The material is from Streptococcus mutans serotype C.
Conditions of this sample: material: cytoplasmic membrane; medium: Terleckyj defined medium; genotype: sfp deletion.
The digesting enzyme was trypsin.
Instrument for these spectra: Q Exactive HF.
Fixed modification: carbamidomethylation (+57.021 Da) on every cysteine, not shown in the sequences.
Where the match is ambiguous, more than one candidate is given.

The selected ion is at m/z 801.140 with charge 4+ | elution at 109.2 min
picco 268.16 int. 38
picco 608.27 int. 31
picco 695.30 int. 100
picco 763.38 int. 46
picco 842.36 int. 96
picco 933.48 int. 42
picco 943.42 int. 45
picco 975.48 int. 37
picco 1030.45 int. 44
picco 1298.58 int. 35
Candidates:
* VGSSFLYSKNDPFLVSYPGLSTFSSNMEK (prob. 60%)
* other (prob. 40%)
Precursor neutral mass: 3200.531 Da
Assigned peaks: 608.27 = y5, 695.30 = y6, 842.36 = y7, 943.42 = y8, 1030.45 = y9, 268.16 = internal PGL